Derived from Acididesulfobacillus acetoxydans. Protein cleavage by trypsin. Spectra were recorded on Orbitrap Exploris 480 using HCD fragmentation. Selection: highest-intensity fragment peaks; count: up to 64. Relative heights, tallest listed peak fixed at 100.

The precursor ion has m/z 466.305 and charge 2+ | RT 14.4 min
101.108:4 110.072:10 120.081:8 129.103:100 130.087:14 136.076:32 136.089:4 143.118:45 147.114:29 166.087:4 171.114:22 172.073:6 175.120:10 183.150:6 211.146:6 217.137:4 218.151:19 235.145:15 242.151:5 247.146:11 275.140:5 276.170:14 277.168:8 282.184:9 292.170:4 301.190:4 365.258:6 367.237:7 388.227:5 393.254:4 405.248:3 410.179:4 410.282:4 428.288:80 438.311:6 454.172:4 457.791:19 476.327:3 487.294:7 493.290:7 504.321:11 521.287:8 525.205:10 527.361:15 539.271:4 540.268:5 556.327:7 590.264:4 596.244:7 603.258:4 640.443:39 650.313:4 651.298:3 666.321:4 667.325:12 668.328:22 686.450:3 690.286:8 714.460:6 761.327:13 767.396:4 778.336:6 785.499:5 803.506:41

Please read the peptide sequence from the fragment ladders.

In neutral form, the 2+ precursor at m/z 466.305 has a mass of 930.595 Da.

y ladder (C-terminus first), start = water + proton (19.018):
y1 147.114: +128.096 = K
y2 218.151: +71.037 = A
y4 428.288: +210.137 = maybe L/I + P; order not shown
y5 527.361: +99.073 = V
y6 640.443: +113.082 = L/I
y7 803.506: +163.063 = Y
Interval from the last y ion to the full peptide (MH+): 128.10 = K

The b series is read from the N-terminus and starts from a proton (1.007):
b2 292.170: +291.163 = maybe K + Y; order not shown
b3 405.248: +113.078 = L/I
b4 504.321: +99.073 = V
b6 714.460: +210.139 = maybe L/I + P; order not shown
b7 785.499: +71.039 = A
Interval from the last b ion to the full peptide (MH+ less H2O): 128.09 = K

Sequence with mass gaps: KYLV<210.139>AK. Read L as L or I.

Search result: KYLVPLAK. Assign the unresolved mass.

PL weighs 210.137, for the gap of 210.139.
Whole peptide: calculated 930.590 Da, measured 930.595.

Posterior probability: 99%
Ions assigned: 101.108 a1; 129.103 y1-H2O; 130.087 y1-NH3; 136.076 immonium Y; 147.114 y1; 183.150 PL-CO internal; 211.146 PL internal; 218.151 y2; 275.140 b2-NH3; 282.184 PLA internal; 292.170 b2; 301.190 b5^2+; 388.227 b3-NH3; 393.254 b7^2+; 405.248 b3; 428.288 y4; 457.791 prec-NH3^2+; 476.327 a4; 487.294 b4-NH3; 504.321 b4; 527.361 y5; 640.443 y6; 714.460 b6; 785.499 b7; 803.506 y7
Likely interfering peptide: GLASGGHDAF, 2+, precursor 466.22. Ions: 166.087 y1; 171.114 b2; 242.151 b3; 603.258 y6; 690.286 y7; 761.327 y8